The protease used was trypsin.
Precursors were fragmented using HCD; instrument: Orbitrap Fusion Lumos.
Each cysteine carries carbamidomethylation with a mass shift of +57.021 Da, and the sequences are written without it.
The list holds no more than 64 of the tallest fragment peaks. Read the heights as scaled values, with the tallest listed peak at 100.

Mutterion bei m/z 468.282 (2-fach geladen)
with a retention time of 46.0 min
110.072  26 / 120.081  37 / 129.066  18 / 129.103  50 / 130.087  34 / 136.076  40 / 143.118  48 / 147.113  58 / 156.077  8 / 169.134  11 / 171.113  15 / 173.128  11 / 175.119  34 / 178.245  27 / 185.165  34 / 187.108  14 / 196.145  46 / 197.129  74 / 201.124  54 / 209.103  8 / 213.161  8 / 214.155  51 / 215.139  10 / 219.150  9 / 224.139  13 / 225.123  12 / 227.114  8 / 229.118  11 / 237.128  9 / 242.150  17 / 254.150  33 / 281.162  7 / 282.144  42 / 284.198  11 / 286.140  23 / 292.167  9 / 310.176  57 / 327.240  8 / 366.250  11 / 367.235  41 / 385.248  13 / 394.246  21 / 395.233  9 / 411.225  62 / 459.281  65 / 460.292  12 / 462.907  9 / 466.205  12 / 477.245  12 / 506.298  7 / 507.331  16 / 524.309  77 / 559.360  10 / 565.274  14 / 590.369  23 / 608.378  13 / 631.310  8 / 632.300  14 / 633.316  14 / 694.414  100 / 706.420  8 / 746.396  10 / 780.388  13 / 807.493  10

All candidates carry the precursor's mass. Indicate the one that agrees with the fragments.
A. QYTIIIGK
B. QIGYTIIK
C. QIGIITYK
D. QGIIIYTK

QIGIITYK, listed as C. Count of matched b and y ions: 2 for A, 4 for B, 7 for C and 4 for D.

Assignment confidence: high
Marked peaks: 129.103 = y1-H2O | 130.087 = y1-NH3 | 136.076 = imm. Y | 143.118 = int. IG-CO | 147.113 = y1 | 171.113 = int. IG | 197.129 = int. IT-H2O | 214.155 = a2 | 215.139 = int. IT | 224.139 = b2-H2O | 225.123 = b2-NH3 | 242.150 = b2 | 281.162 = b3-H2O | 282.144 = b3-NH3 | 284.198 = int. IGI | 292.167 = y2-H2O | 310.176 = y2 | 385.248 = int. GIIT | 394.246 = b4-H2O | 395.233 = b4-NH3 | 411.225 = y3 | 459.281 = precursor-H2O^2 | 506.298 = y4-H2O | 507.331 = b5-H2O | 524.309 = y4 | 608.378 = b6-H2O | 694.414 = y6 | 807.493 = y7